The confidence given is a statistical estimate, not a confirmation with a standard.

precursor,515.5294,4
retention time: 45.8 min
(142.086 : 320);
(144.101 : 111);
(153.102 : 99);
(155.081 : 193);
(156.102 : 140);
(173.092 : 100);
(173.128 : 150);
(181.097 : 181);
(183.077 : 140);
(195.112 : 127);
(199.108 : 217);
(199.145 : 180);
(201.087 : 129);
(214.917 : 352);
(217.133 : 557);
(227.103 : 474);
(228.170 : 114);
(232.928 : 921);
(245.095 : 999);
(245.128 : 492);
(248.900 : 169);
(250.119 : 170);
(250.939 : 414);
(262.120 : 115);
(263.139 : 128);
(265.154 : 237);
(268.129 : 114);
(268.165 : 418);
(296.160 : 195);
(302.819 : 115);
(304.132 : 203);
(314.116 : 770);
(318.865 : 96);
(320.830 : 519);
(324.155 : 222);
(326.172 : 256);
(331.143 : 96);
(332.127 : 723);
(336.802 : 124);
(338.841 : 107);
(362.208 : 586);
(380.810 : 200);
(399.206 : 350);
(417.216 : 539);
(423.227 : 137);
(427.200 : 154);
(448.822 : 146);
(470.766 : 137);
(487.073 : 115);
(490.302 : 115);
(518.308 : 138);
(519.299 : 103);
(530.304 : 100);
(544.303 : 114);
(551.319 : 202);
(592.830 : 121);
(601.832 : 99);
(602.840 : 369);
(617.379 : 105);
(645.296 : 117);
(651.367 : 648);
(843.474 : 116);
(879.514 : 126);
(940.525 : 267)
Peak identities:
- 265.154: y2 +FV
- 362.208: y3 +P
- 490.302: y4 +K
- 879.514: y7 +KFN
- 602.840: y10^2 +PEV
- 651.367: y11^2 +P
- 201.087: b2 +EA
- 645.296: b6
- 183.077: b2-H2O
- 296.160: b3-H2O
- 173.092: a2
Putative IDs:
1) EAIPM[Oxidation]SIPPEVKFNKPFV: very likely
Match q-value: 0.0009
Precursor neutral mass: 2058.088 Da

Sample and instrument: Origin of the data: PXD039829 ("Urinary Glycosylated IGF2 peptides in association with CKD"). The biological source of the sample is Homo sapiens. Sample details: material: urine; method: CE-MS/MS, Orbitrap Velos, positive mode, HCD. Digestion: none; peptides measured without protease treatment.